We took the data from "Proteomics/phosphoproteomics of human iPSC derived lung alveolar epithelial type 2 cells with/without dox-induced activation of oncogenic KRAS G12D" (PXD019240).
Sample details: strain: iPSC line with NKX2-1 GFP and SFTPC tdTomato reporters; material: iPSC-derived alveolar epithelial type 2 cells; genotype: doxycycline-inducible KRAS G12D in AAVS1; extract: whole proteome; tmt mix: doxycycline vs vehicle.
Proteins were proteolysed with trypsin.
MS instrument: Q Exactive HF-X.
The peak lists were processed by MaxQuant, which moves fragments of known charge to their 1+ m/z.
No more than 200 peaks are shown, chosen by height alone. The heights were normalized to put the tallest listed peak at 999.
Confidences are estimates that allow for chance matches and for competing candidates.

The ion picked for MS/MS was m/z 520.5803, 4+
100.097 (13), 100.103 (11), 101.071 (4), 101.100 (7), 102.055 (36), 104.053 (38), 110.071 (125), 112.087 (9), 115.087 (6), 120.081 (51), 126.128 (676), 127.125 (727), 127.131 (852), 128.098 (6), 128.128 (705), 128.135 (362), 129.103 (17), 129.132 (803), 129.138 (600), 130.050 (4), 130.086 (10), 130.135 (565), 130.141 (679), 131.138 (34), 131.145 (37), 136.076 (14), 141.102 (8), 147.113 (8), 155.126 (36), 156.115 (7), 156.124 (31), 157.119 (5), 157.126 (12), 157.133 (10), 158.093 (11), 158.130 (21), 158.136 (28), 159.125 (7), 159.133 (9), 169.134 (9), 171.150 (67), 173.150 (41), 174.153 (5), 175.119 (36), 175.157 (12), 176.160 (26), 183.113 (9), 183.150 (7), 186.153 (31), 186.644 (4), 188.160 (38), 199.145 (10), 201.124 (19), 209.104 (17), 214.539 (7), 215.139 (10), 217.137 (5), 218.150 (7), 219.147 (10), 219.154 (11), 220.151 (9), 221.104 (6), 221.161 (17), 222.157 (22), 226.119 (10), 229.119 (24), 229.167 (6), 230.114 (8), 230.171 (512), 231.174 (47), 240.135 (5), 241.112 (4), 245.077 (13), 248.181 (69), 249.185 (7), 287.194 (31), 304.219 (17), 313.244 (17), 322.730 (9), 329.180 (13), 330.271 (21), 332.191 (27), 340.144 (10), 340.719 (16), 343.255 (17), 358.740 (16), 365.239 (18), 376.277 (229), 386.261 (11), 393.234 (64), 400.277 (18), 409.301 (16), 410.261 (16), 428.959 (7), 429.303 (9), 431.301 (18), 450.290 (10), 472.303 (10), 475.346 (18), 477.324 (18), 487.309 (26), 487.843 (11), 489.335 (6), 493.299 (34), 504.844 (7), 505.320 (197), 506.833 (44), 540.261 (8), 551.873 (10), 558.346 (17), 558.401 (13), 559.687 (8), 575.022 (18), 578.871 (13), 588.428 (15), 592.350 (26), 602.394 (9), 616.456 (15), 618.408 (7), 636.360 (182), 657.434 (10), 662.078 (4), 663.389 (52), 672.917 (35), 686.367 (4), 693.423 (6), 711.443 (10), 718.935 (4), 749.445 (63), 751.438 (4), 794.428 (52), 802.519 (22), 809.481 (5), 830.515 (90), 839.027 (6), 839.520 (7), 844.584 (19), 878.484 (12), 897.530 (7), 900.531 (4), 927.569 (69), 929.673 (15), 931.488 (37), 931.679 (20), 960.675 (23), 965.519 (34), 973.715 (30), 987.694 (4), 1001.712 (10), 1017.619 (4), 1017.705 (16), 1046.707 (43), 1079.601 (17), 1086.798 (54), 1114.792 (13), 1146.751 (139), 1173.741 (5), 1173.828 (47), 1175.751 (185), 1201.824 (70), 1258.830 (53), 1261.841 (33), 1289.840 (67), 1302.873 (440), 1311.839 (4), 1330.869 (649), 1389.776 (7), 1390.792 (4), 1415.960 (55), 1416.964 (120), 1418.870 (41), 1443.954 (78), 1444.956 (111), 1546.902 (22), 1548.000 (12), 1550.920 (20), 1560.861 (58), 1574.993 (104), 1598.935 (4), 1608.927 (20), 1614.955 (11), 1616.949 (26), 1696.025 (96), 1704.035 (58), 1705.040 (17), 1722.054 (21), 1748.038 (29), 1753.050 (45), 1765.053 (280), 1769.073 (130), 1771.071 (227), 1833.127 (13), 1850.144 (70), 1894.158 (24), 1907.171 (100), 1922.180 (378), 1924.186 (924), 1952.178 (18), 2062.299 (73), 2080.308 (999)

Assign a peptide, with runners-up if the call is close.
(tmt)-GK(tmt)K(tmt)LSEIMEK(tmt) (0.99)

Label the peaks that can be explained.
m/z 102.055: immonium E
m/z 104.053: immonium M
m/z 126.128: tag reporter
m/z 127.125: tag reporter
m/z 127.131: tag reporter
m/z 128.128: tag reporter
m/z 128.135: tag reporter
m/z 129.132: tag reporter
m/z 129.138: tag reporter
m/z 130.135: tag reporter
m/z 130.141: tag reporter
m/z 131.138: tag reporter
m/z 131.145: tag reporter
m/z 230.171: whole tag
m/z 231.174: whole tag isotope
m/z 287.194: b1
m/z 322.730: b2^2+
m/z 376.277: y1
m/z 487.309: y2-H2O
m/z 505.320: y2
m/z 616.456: a2
m/z 636.360: y3
m/z 749.445: y4
m/z 878.484: y5
m/z 965.519: y6
m/z 973.715: a3
m/z 1001.712: b3
m/z 1086.798: a4
m/z 1114.792: b4
m/z 1173.828: a5
m/z 1201.824: b5
m/z 1302.873: a6
m/z 1330.869: b6
m/z 1415.960: a7
m/z 1443.954: b7
m/z 1444.956: b7 isotope
m/z 1574.993: b8
m/z 1704.035: b9
m/z 1705.040: b9 isotope

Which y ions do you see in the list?
y1, y2, y3, y4, y5 and y6.

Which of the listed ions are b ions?
b1, b2, b3, b4, b5, b6, b7, b8 and b9.

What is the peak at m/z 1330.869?
mz=1330.869; ion=b6; description=the first 6 residues (GKKLSE), charge 1+